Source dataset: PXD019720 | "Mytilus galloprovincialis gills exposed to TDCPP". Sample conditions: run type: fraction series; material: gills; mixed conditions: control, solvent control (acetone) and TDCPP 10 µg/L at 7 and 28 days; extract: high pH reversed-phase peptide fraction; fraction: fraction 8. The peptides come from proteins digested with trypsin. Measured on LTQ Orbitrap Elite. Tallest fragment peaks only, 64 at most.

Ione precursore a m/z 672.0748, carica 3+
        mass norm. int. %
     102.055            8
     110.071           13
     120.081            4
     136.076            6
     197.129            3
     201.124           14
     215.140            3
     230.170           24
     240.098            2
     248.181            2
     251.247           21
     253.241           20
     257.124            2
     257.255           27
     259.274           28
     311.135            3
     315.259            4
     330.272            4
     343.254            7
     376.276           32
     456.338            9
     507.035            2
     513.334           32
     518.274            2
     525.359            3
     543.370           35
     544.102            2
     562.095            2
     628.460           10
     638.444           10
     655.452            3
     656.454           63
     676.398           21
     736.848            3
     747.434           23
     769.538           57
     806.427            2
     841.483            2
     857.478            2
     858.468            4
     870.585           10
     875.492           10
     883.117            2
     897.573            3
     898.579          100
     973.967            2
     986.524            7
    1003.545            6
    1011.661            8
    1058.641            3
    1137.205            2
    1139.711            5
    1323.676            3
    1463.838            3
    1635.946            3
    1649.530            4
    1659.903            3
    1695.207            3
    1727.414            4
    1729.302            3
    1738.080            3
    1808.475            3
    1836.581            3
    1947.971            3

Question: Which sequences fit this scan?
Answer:
#1 [TMT6plex]-LLSLLEIQQAYHK[TMT6plex]: high, 99%

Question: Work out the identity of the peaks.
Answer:
m/z 376.276: y1
m/z 513.334: y2
m/z 676.398: y3
m/z 747.434: y4
m/z 875.492: y5
m/z 1003.545: y6
m/z 343.254: b1
m/z 456.338: b2
m/z 543.370: b3
m/z 656.454: b4
m/z 769.538: b5
m/z 898.579: b6
m/z 1011.661: b7
m/z 858.468: y5-17
m/z 986.524: y6-17
m/z 525.359: b3-18
m/z 638.444: b4-18
m/z 315.259: a1
m/z 628.460: a4
m/z 870.585: a6
m/z 201.124: int(LS)
m/z 257.124: int(QQ)
m/z 102.055: imm E
m/z 110.071: imm H
m/z 136.076: imm Y
m/z 230.170: intact tag

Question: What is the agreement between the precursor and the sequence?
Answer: By calculation the m/z is 672.0749, which means an error of -0.1 ppm.

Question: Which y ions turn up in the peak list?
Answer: y1, y2, y3, y4, y5 and y6.

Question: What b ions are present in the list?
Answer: b1, b2, b3, b4, b5, b6 and b7.

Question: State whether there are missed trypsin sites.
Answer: There are none.